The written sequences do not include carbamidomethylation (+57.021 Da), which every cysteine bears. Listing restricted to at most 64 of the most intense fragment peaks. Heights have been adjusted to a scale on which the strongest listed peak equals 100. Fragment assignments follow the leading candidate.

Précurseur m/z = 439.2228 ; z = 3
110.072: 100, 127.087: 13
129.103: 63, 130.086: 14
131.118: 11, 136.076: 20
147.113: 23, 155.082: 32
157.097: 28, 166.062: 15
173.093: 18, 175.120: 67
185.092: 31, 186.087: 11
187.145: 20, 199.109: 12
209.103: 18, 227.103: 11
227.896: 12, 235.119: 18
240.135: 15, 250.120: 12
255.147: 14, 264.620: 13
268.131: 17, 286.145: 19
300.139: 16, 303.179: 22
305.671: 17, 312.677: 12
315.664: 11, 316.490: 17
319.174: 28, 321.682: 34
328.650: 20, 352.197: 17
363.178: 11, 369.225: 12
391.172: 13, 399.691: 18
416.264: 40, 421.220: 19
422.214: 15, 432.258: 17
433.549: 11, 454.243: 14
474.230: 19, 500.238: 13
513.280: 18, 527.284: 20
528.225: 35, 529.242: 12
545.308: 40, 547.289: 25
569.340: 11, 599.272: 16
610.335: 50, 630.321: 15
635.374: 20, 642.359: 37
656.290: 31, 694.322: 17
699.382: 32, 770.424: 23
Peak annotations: [(110.072, "immonium H"), (175.120, "y1"), (545.308, "y4"), (416.264, "y3"), (642.359, "y5"), (321.682, "y5 2+"), (155.082, "internal GP"), (699.382, "y6"), (656.290, "b7-H2O"), (770.424, "y7"), (303.179, "y2"), (328.650, "b7-H2O 2+"), (209.103, "internal AH"), (173.093, "a2"), (599.272, "b6-H2O"), (300.139, "b6-H2O 2+"), (454.243, "y8 2+"), (264.620, "b5-H2O 2+"), (391.172, "b4-H2O"), (127.087, "internal GP-CO"), (312.677, "y5-H2O 2+"), (199.109, "internal PE-CO"), (227.103, "internal PE"), (363.178, "internal HAGP"), (433.549, "p-NH3 3+")]
Call: EAAHHAGPELQR
Conf.: very high
PTMs: none; Formula: C55H86N20O18; Theoretical neutral mass: 1314.6429 Da; Mass error: +2.8 ppm; Matched intensity: 46%; Source protein: Sodium bicarbonate cotransporter 3 (SLC4A7, Q9Y6M7); Residues: 566-577; Protein's organism: Homo sapiens; Stretches of unproven order: E1-H4

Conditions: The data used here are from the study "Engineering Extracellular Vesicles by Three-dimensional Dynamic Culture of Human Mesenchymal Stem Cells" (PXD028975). Biological source: Homo sapiens. Conditions of this sample: strain: primary bone marrow mesenchymal stem cells; material: extracellular vesicles from conditioned medium; treatment: 3D dynamic aggregate culture; medium: alpha-MEM with 10% EV-depleted fetal bovine serum; extract: PEG precipitation, S-trap digest, high pH reversed-phase fractionation. Digest: trypsin. Instrument for these spectra: Q Exactive HF.